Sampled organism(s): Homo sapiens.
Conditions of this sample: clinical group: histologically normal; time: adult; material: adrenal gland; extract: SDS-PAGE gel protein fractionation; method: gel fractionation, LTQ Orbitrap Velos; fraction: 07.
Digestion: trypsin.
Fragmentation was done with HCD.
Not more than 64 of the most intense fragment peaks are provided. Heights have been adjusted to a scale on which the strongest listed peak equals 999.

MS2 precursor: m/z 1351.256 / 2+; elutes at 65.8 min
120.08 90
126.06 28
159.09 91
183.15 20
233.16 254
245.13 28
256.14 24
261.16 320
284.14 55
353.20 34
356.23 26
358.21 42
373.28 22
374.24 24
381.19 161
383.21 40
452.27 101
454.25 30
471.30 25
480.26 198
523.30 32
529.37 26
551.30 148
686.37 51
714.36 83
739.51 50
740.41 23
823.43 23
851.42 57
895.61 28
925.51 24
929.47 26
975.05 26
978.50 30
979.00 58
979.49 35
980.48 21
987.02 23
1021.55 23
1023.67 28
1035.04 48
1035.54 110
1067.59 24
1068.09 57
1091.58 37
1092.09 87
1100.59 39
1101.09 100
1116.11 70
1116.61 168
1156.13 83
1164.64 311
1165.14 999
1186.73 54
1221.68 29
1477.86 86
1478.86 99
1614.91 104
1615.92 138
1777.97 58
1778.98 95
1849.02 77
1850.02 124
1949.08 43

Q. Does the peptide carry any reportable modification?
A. No reportable modification.

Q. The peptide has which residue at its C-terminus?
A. It is lysine (K).

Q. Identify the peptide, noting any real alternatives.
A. FLIPPWVAYHQYYQRPIGVLLK
ID confidence: confident, 99%

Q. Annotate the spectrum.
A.
120.08  immonium F
159.09  immonium W
233.16  a2
256.14  internal PW-CO
261.16  b2
284.14  internal PW
356.23  b3-H2O
373.28  y3
374.24  b3
381.19  internal PPW
383.21  internal PWV
454.25  internal PWVA
471.30  b4
480.26  internal PPWV
529.37  y5
551.30  internal PPWVA
714.36  internal PPWVAY
739.51  y7
895.61  y8
1023.67  y9
1067.59  y17(2+)
1068.09  y17(2+) isotope
1116.11  y18(2+)
1116.61  y18(2+) isotope
1164.64  y19(2+)
1186.73  y10
1477.86  y12
1478.86  y12 isotope
1614.91  y13
1615.92  y13 isotope
1777.97  y14
1778.98  y14 isotope
1849.02  y15
1850.02  y15 isotope